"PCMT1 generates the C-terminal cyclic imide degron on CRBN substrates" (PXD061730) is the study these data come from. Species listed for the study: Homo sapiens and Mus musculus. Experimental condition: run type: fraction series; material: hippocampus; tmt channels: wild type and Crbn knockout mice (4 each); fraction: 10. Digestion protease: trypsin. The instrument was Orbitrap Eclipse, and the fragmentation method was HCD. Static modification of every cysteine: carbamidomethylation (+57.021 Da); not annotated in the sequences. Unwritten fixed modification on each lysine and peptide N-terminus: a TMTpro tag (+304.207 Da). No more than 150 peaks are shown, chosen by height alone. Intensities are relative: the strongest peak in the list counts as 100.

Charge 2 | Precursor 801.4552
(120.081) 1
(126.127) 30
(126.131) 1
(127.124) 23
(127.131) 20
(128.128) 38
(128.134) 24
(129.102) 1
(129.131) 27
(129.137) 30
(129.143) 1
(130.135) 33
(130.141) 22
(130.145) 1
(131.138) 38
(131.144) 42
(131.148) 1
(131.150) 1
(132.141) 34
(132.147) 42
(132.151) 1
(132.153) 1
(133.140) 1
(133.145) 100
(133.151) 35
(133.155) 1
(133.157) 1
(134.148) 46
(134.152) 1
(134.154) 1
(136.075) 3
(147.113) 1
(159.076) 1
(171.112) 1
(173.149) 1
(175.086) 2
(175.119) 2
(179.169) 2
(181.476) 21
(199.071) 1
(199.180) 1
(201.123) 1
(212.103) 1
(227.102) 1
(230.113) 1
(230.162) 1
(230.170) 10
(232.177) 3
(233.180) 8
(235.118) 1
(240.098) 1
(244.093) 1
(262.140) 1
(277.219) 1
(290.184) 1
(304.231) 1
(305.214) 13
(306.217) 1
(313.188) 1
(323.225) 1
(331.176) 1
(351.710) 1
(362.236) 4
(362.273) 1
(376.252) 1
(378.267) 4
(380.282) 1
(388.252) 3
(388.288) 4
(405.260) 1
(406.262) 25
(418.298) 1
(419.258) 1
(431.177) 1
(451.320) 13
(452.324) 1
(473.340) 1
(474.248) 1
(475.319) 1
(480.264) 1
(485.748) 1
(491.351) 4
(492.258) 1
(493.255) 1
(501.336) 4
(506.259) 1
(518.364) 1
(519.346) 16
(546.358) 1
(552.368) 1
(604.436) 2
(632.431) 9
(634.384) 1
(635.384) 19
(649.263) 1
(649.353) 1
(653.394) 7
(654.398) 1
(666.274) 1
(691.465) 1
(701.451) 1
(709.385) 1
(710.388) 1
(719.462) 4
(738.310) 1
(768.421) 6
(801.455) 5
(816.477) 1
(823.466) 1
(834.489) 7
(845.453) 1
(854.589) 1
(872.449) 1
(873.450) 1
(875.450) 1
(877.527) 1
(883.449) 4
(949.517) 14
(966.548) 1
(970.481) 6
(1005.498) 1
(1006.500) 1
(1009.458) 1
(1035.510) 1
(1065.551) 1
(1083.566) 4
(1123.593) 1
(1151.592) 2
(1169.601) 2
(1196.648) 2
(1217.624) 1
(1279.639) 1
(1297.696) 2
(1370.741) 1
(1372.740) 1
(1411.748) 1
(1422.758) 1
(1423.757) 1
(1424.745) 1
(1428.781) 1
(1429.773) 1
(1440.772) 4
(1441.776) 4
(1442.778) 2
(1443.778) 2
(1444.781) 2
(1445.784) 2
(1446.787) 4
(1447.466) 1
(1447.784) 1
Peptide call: TILSDDW[+15.9949]K, fairly confident
Molecular formula: C60[13C]14H118N12[15N]4O22
Intensity explained: 84%
Cleavages seen: 7 of 7
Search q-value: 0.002
Annotation: reporter ion at 133.15; reporter ion at 134.15; reporter ion at 132.15; reporter ion at 131.14; reporter ion at 131.14; reporter ion at 128.13; reporter ion at 133.15; reporter ion at 132.14; reporter ion at 130.14; reporter ion at 126.13; reporter ion at 129.14; reporter ion at 129.13; b1+ at 406.26; reporter ion at 128.13; reporter ion at 127.12; reporter ion at 130.14; reporter ion at 127.13; y2-H2O+ at 635.38; b2+ at 519.35; b6+ at 949.52; whole tag at 305.21; y1+ at 451.32; b3+ at 632.43; y2+ at 653.39; b5+ at 834.49; y3+ at 768.42; y5+ at 970.48; precursor++ at 801.46; a1+ at 378.27; a2+ at 491.35; b2-H2O+ at 501.34; b4+ at 719.46; y6+ at 1083.57; y4+ at 883.45; a3+ at 604.44; b7+ at 1151.59; y7+ at 1196.65; reporter ion at 130.15; y1+ iso1 at 452.32; reporter ion at 132.15; reporter ion at 131.15; reporter ion at 133.16; int LSDD at 431.18; reporter ion at 131.15; b4-H2O+ at 701.45; b5-H2O+ at 816.48; reporter ion at 133.16; reporter ion at 134.15; int LS at 201.12; reporter ion at 129.14; reporter ion at 134.15; reporter ion at 126.13; reporter ion at 133.14; y5++ at 485.75; reporter ion at 132.15; a4+ at 691.47; y6-H2O+ at 1065.55; y2+ iso1 at 654.40; whole tag iso1 at 306.22; a7+ at 1123.59